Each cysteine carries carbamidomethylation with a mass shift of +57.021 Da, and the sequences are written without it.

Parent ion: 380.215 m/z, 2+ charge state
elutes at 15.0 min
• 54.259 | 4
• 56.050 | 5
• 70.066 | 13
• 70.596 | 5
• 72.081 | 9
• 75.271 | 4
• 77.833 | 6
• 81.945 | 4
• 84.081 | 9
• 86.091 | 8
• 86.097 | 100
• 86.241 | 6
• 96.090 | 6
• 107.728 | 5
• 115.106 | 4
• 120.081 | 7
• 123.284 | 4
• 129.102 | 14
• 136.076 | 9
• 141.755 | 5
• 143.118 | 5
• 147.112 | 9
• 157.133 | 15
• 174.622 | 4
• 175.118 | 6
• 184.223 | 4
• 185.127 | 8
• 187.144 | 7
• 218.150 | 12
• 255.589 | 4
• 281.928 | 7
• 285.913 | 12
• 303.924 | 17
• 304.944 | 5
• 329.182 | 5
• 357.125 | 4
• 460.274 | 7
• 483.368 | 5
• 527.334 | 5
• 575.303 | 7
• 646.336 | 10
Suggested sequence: LADIEAK
ID confidence: 0.98
Modifications: none
Elemental formula: C33H58N8O12
Monoisotopic mass: 758.4174 Da
Intensity explained: 51%
Cleavages seen: 5 of 6
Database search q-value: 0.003
From protein: UBA domain-containing protein (ASPBRDRAFT_44315, A0A1L9UI70)
Position in protein: 173-179
Observed mass: 758.415 Da
Peak assignments: 147.112 (y1), 218.150 (y2), 460.274 (y4), 575.303 (y5), 646.336 (y6), 185.127 (b2), 129.102 (y1-H2O), 329.182 (y3-H2O), 157.133 (a2), 84.081 (Imm-K-NH3), 86.097 (Imm-L/I)

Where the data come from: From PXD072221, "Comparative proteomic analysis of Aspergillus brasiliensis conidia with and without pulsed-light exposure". The sample was prepared from Aspergillus brasiliensis CBS 101740. The sample: strain: CBS 101740; material: conidia; treatment: pulsed light; dose: 1.24 J/cm2. Digest: trypsin. Instrument for these spectra: Q Exactive HF.